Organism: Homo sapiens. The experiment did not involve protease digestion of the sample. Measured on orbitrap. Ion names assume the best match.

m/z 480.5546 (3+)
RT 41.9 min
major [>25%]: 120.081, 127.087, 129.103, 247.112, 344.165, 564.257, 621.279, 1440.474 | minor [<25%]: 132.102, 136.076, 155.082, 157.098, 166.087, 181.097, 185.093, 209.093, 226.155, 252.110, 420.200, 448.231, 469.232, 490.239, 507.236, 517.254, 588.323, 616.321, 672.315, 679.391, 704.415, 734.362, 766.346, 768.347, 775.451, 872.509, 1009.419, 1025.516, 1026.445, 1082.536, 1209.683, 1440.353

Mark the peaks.
420.200 y3 +RNM | 507.236 y4 +S | 564.257 y5 +G | 621.279 y6 +G | 768.347 y7 +F | 1026.445 y10 +SGN | 155.082 b2 +GP | 672.315 b7 | 1009.419 y10-NH3 | 127.087 a2 | 120.081 imm(F)

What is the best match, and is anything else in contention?
GPMKSGNFGGSRNM
Confidence: 99%
Also possible: n/a

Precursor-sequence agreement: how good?
The deviation from the calculated m/z of 480.5555 is -1.8 ppm.

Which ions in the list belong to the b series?
b2 and b7.